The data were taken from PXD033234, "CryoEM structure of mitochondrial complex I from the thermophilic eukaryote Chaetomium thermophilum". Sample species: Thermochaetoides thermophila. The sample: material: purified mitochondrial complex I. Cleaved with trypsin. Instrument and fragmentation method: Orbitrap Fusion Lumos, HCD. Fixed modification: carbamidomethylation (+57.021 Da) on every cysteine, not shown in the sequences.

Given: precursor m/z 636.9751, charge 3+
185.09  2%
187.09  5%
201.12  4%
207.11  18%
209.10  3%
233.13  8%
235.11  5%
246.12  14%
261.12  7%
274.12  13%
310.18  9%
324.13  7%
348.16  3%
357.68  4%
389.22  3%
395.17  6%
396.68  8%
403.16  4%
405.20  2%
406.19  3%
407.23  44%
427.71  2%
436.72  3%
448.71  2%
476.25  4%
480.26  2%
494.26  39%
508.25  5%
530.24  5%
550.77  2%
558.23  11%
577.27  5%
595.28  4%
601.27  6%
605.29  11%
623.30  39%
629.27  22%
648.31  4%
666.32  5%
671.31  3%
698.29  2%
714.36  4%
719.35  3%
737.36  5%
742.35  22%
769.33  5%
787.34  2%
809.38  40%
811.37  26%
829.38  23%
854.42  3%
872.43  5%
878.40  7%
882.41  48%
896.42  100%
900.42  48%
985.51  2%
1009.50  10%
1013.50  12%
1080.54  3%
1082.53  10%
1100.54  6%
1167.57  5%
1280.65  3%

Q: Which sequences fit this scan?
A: AYADHALSAISWESPYK
Estimated confidence: almost certain, 99%

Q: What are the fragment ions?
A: 185.09 is int(SP); 201.12 is int(LS); 207.11 is a2; 209.10 is int(HA); 233.13 is int(PY-CO); 235.11 is b2; 246.12 is int(SW-CO); 261.12 is int(PY); 274.12 is int(SW); 310.18 is y2; 324.13 is int(ADH); 348.16 is int(SPY); 389.22 is y3-H2O; 395.17 is int(ADHA); 396.68 is y6-NH3++; 403.16 is b4-H2O; 405.20 is y6++; 406.19 is b8-H2O++; 407.23 is y3; 448.71 is y7++; 476.25 is y4-H2O; 494.26 is y4; 530.24 is a5; 550.77 is b11++; 558.23 is b5; 601.27 is a6; 605.29 is y5-H2O; 623.30 is y5; 629.27 is b6; 714.36 is a7; 742.35 is b7; 809.38 is y6; 811.37 is b8-H2O; 829.38 is b8; 872.43 is a9; 878.40 is y7-H2O; 882.41 is b9-H2O; 896.42 is y7; 900.42 is b9; 985.51 is a10; 1009.50 is y8; 1013.50 is b10; 1080.54 is y9; 1082.53 is b11-H2O; 1100.54 is b11; 1167.57 is y10; 1280.65 is y11

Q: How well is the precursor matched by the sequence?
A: m/z calculated: 636.9757. Resulting error: -1.0 ppm.

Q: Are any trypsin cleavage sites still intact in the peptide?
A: Count: 0.